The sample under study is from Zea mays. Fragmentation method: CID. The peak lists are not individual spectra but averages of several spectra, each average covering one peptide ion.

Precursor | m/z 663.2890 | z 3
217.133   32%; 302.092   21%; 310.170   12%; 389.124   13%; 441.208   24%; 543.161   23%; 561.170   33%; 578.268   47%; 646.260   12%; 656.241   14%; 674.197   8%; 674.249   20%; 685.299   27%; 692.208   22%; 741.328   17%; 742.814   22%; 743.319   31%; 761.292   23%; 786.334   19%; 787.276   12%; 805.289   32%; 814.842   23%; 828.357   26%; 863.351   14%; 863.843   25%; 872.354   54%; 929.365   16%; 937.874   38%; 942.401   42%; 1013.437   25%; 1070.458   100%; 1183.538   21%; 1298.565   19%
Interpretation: IMDGSN(deam)ADIGANSYHMYK, 99%
Modifications: deamidation on N6; Theoretical neutral mass: 1986.8452 Da; Source protein: 4-hydroxy-7-methoxy-3-oxo-3,4-dihydro-2H-1,4-benzoxazin-2-yl glucoside beta-D-glucosidase 2, chloroplastic (GLU2, Q41761); Position in protein: 115-132
What each peak is: [(217.133, "a2"), (302.092, "internal-N(deam)AD"), (310.170, "y2"), (389.124, "internal-SN(deam)AD"), (441.208, "y3"), (578.268, "y4"), (685.299, "y12^2+"), (741.328, "y5"), (742.814, "y13^2+"), (743.319, "y13^2+ 13C"), (786.334, "y14^2+"), (787.276, "b8-H2O"), (805.289, "b8"), (814.842, "y15^2+"), (828.357, "y6"), (863.351, "y16-H2O^2+"), (863.843, "y16-NH3^2+"), (872.354, "y16^2+"), (929.365, "y17-NH3^2+"), (937.874, "y17^2+"), (942.401, "y7"), (1013.437, "y8"), (1070.458, "y9"), (1183.538, "y10"), (1298.565, "y11")]